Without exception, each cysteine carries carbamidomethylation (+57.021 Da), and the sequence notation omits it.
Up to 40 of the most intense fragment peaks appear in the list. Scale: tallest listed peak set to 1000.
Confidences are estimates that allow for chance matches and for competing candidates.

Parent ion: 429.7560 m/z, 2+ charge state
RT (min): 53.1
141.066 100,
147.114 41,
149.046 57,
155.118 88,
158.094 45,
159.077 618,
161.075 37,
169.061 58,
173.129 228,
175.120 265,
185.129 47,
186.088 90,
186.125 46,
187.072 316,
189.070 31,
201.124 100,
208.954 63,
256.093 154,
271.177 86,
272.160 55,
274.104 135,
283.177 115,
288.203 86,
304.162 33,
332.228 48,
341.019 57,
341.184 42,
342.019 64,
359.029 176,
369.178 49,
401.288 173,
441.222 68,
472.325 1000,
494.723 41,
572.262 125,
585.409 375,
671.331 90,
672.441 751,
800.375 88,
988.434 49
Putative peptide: EGSLAILR
Match probability: 85%
Competing matches: DASIAIIR [5%]
Another sequence also explains some of the peaks.
Modifications: none | Formula: C37H67N11O12 | Precursor mass error: +0.4 ppm | Share of listed intensity explained: 75% | Backbone bonds with an ion: 6 of 7 | Residues whose order the peaks leave open: E1-G2
Fragment ions (first sequence): 472.325 = y4, 672.441 = y6, 159.077 = a2, 585.409 = y5, 187.072 = b2, 175.120 = y1, 173.129 = int(SL-CO), 401.288 = y3, 256.093 = b3-H2O, 274.104 = b3, 201.124 = int(SL), 288.203 = y2, 271.177 = y2-NH3, 169.061 = b2-H2O, 272.160 = int(SLA), 369.178 = b4-H2O, 185.129 = int(LA), 158.094 = y1-NH3

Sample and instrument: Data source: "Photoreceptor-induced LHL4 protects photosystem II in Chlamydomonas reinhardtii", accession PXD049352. Sampled organism(s): Chlamydomonas reinhardtii. The study examines how the LHC-like protein LHL4, induced by UV-B and blue light photoreceptor signalling in Chlamydomonas reinhardtii, protects photosystem II under light stress. Crosslinking mass spectrometry was applied to LHL4-containing blue native gel bands from thylakoids to map its interaction with monomeric photosystem II core complexes. Digestion of the proteins employed trypsin. Source instrument: Orbitrap Exploris 480.